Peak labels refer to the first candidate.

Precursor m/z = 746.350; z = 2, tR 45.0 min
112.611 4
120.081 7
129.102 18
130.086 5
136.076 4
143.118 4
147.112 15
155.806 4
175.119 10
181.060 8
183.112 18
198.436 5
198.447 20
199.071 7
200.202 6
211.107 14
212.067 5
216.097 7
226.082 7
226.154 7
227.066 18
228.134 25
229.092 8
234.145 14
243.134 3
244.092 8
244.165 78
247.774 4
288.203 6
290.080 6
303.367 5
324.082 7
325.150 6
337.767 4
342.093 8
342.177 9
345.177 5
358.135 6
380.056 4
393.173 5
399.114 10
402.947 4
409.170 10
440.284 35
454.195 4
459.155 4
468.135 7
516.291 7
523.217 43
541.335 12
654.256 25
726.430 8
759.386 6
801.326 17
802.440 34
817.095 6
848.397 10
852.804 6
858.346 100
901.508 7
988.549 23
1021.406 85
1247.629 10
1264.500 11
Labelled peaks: y1 +K 147.112 | y2 +P 244.165 | y4 +PV 440.284 | y5 +T 541.335 | y7 +NF 802.440 | y8 +V 901.508 | y9 +S 988.549 | y12 +DGS 1247.629 | y1-H2O 129.102 | y1-NH3 130.086 | y2-H2O 226.154 | b2-H2O 227.066 | b3-H2O 342.093 | b4-H2O 399.114 | imm(F) 120.081
Call: EDDGSSVNFTPVPK
Confidence: very high
Theoretical neutral mass: 1490.6889 Da | Backbone bonds with an ion: 8 of 13 | Neutral mass: 1490.685 Da
Probable co-eluting peptide: LNNEYGFMC(cam)ESK, 2+, precursor 746.31. Ions: b2 228.134 | y2 234.145 | b3 342.177 | y4 523.217 | y5 654.256 | y6 801.326 | y7 858.346 | y8 1021.406 | y10 1264.500

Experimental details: organism=Schistosoma mansoni. Experimental condition: material: esophageal fragment of adult worm; time: adult, 45 days after mouse infection. The proteins underwent trypsin digestion. The spectra were recorded on Q Exactive HF.